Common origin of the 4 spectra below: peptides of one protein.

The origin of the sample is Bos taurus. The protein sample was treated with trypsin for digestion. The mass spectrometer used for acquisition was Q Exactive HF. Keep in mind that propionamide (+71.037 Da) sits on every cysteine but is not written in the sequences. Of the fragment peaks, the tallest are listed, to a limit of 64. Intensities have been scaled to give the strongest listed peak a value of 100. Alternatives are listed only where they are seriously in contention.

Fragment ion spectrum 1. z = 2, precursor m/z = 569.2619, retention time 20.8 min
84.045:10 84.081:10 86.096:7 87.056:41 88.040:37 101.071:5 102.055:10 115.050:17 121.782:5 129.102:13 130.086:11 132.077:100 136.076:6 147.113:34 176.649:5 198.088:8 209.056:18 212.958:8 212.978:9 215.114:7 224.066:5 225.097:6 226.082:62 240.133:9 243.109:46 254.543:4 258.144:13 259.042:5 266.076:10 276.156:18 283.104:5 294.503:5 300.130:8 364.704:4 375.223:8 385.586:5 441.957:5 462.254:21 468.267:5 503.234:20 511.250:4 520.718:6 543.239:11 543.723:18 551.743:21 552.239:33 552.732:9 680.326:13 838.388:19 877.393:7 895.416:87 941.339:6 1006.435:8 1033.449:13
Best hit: NQGGTW[+31.9898]SVEK (prob. 90%)
Peak assignments: 84.045 imm(E-H2O) | 84.081 imm(K-NH3) | 87.056 a1 | 101.071 imm(Q) | 102.055 imm(E) | 115.050 internal GG | 129.102 y1-H2O | 130.086 y1-NH3 | 147.113 y1 | 215.114 a2 | 225.097 b2-H2O | 226.082 b2-NH3 | 243.109 b2 | 258.144 y2-H2O | 276.156 y2 | 283.104 b3-NH3 | 300.130 b3 | 375.223 y3 | 462.254 y4 | 503.234 y9-H2O^2 | 680.326 y5 | 838.388 y7 | 895.416 y8

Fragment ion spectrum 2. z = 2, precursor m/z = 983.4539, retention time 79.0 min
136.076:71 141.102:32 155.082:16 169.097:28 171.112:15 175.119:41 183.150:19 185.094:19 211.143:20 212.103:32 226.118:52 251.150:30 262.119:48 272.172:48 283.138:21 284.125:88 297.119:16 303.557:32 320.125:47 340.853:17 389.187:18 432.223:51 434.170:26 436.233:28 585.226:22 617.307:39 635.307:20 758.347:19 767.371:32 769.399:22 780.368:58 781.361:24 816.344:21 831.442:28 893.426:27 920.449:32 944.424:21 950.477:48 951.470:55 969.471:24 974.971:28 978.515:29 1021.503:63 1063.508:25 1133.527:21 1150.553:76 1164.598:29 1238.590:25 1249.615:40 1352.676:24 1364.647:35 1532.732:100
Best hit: DGFNPADVEAGLYGQHLY (prob. 99%)
Peak assignments: 136.076 imm(Y) | 141.102 internal PA-CO | 169.097 internal PA | 171.112 internal GL | 212.103 internal NP | 251.150 internal HL | 262.119 internal FN | 283.138 internal NPA | 284.125 internal PAD | 320.125 b3 | 432.223 y3 | 434.170 b4 | 436.233 internal GQHL | 585.226 b6-NH3 | 617.307 y5 | 758.347 y14-NH3^2 | 780.368 y6 | 816.344 b8 | 950.477 y8 | 1021.503 y9 | 1133.527 y10-NH3 | 1150.553 y10 | 1249.615 y11 | 1364.647 y12 | 1532.732 y14

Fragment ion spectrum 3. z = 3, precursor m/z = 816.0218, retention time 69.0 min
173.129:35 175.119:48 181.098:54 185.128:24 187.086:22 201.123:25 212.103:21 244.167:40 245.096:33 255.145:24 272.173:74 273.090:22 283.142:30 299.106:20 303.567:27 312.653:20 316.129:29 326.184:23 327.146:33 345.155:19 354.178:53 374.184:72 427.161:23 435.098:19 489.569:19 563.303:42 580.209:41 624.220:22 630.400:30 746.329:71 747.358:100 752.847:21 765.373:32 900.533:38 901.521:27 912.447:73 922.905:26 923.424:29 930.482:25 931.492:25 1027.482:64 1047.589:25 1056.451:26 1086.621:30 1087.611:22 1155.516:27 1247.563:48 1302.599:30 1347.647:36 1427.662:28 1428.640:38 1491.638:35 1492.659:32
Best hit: GTWEQPGGAAPM[+15.9949]GYDFW[+15.9949]YQPR (prob. 85%); or another sequence or form (prob. 15%)
Peak assignments: 175.119 y1 | 212.103 internal PGG | 255.145 y2-NH3 | 272.173 y2 | 283.142 internal QPG | 327.146 b3-H2O | 345.155 b3 | 354.178 internal PGGAA | 563.303 y4 | 580.209 internal PM[+15.9949]GYD | 746.329 y11^2 | 765.373 y5 | 912.447 y6 | 922.905 y16^2 | 1027.482 y7 | 1247.563 y9 | 1491.638 y11

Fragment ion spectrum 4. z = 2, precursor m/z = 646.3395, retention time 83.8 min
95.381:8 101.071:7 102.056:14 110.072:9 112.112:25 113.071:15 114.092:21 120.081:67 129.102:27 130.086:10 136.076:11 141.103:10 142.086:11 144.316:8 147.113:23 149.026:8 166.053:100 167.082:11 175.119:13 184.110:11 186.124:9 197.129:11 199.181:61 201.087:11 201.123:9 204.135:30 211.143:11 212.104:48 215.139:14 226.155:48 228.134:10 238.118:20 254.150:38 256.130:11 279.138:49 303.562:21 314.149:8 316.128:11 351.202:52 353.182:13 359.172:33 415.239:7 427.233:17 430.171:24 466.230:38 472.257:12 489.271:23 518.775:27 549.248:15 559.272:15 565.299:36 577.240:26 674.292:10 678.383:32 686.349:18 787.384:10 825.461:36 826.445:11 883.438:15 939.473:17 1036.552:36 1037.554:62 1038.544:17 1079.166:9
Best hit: [+27.9949]-LNPNFLVDFGK (prob. 90%)
Peak assignments: 114.092 a1 | 120.081 imm(F) | 129.102 y1-H2O | 130.086 y1-NH3 | 142.086 b1 | 147.113 y1 | 186.124 y2-H2O | 204.135 y2 | 228.134 a2 | 238.118 b2-H2O | 256.130 b2 | 351.202 y3 | 353.182 b3 | 359.172 internal PNF | 466.230 y4 | 472.257 internal PNFL | 518.775 y9^2 | 565.299 y5 | 678.383 y6 | 686.349 internal PNFLVD | 826.445 b7 | 1036.552 y9

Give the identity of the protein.
Methanethiol oxidase (SELENBP1, Q2KJ32).

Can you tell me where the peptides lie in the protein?
GTWEQPGGAAPMGYDFWYQPR (175-195), DGFNPADVEAGLYGQHLY (212-229), NQGGTWSVEK (280-289), LNPNFLVDFGK (438-448).

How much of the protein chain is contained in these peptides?
Out of 472 residues, 60; that is 13%.